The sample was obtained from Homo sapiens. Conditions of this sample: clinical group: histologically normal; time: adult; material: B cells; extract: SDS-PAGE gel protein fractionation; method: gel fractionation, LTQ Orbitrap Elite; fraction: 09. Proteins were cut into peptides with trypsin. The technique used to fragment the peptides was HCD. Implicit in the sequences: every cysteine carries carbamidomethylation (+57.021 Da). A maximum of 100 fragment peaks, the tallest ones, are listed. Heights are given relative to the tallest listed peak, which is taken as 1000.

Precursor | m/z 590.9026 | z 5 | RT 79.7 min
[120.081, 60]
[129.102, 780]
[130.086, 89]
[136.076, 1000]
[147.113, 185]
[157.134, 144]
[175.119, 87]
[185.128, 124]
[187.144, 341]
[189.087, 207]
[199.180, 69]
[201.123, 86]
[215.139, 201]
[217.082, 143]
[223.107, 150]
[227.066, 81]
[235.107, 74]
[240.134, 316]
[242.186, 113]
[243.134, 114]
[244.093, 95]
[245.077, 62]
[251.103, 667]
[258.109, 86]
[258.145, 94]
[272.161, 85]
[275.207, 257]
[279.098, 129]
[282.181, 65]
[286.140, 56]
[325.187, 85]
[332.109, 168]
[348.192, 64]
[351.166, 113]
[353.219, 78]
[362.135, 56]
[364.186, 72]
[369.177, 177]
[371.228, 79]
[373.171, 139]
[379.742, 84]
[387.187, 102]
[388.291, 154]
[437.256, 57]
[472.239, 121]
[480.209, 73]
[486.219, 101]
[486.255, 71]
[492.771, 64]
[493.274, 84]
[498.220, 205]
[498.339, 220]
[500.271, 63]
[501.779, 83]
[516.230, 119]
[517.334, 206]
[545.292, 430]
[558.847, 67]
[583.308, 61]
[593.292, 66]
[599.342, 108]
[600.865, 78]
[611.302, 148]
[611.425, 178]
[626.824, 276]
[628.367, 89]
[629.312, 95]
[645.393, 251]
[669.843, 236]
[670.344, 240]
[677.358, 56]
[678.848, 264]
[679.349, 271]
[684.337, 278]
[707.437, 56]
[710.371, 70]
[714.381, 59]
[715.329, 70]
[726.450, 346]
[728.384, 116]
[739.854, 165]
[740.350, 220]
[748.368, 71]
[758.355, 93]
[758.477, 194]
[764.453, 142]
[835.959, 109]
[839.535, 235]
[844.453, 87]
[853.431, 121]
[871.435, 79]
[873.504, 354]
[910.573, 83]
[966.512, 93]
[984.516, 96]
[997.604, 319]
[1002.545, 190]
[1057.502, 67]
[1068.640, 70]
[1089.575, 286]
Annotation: y1 (147.113), y2 (275.207), y3 (388.291), y4 (517.334), y5 (645.393), y6 (758.477), y6 2+ (379.742), y7 (873.504), y7 2+ (437.256), y8 (1002.545), y8 2+ (501.779), y9 (1089.575), y9 2+ (545.292), y10 2+ (626.824), y11 2+ (684.337), y12 2+ (748.368), b2 (258.145), b3 (387.187), b4 (516.230), b5 (629.312), b6 (758.355), b7 (871.435), b8 (984.516), b11 2+ (678.848), b12 2+ (728.384), y1-H2O (129.102), y1-NH3 (130.086), y5-NH3 (628.367), y6-NH3 2+ (371.228), y12-NH3 2+ (739.854), b2-H2O (240.134), b3-H2O (369.177), b4-H2O (498.220), b5-H2O (611.302), b6-H2O (740.350), b7-H2O (853.431), b8-H2O (966.512), b11-H2O 2+ (669.843), SE-CO internal (189.087), EL-CO internal (215.139), SE internal (217.082), YS-CO internal (223.107), ED-H2O internal (227.066), LK internal (242.186), EL internal (243.134), QD internal (244.093), ED internal (245.077), YS internal (251.103), QE internal (258.109), DY internal (279.098), SED internal (332.109), KED internal (373.171), KEDV internal (472.239), EDLQ internal (486.219), LKED internal (486.255), KEEL internal (500.271), Y immonium (136.076), b11-H2O 2+ iso1 (670.344), b11 2+ iso1 (679.349)
Hits:
  EKEELELLKEDVQDYSEDLQEIKK (prob. 0.99)
Elemental formula: C128H208N30O49 | Calculated monoisotopic mass: 2949.4706 Da | Mass error: +2.0 ppm | Explained intensity: 72% | Bonds covered: 20 of 23